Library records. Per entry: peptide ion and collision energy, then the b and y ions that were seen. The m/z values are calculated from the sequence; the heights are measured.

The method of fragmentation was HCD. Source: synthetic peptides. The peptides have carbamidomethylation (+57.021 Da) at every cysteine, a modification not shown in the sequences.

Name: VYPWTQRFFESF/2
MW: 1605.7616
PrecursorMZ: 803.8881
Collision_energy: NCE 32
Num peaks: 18
166.0863 30 y1
253.1183 29 y2
263.1390 15 b2
360.1918 2 b3
382.1609 2 y3
624.2958 2 y9(2+)
672.8222 44 y10(2+)
754.3539 5 y11(2+)
832.3988 13 y6
931.4785 4 b7
960.4574 20 y7
1061.5051 97 y8
1078.5469 4 b8
1225.6152 3 b9
1247.5844 50 y9
1344.6372 100 y10
1354.6578 6 b10
1507.7004 1 y11

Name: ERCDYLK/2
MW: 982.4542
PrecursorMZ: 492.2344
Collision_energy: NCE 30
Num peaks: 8
147.1128 78 y1
260.1969 15 y2
281.1079 7 b4(2+)
423.2602 18 y3
427.7131 13 y6(2+)
561.2086 90 b4
724.2719 100 b5
837.3560 62 b6

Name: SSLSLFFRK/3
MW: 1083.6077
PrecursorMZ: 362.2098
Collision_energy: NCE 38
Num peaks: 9
147.1128 15 y1
175.0713 22 b2
288.1554 12 b3
299.1790 10 y4(2+)
303.2139 17 y2
450.2823 56 y3
597.3508 100 y4
710.4348 27 y5
797.4669 71 y6